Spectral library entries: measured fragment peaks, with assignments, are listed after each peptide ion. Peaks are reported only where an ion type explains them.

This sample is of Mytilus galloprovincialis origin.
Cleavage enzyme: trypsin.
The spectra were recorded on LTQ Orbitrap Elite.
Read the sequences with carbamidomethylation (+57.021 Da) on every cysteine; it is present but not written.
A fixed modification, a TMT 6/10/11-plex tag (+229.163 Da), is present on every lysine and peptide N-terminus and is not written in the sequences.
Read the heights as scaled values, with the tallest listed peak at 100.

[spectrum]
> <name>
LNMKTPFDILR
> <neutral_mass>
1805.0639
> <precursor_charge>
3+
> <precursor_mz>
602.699
104.053 4 [immonium M]
120.082 6 [immonium F]
158.093 12 [y1-NH3]
175.120 66 [y1]
230.172 100 [cleaved tag]
271.179 9 [y2-NH3]
288.206 6 [y2]
315.261 10 [a1]
343.256 16 [b1]
384.263 3 [y3-NH3]
401.290 54 [y3]
429.306 5 [a2]
457.299 13 [b2]
473.302 8 [b4^2+]
516.316 6 [y4]
560.347 8 [a3]
588.340 5 [b3]
663.384 6 [y5]
760.437 14 [y6]
861.487 13 [y7]
1046.655 9 [b5]
1405.792 35 [b8]
P(correct): 0.99

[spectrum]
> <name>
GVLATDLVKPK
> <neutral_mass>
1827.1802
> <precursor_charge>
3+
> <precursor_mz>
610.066
230.170 100 [cleaved tag]
259.196 3 [a1]
287.192 15 [b1]
358.264 13 [a2]
376.275 23 [y1]
386.259 24 [b2]
455.317 5 [y2-H2O]
473.328 45 [y2]
499.344 13 [b3]
570.379 10 [b4]
671.425 4 [b5]
786.455 43 [b6]
830.584 10 [y3]
871.541 4 [a7]
899.540 20 [b7]
970.608 4 [a8]
998.612 13 [b8]
1258.819 4 [y7]
P(correct): 0.99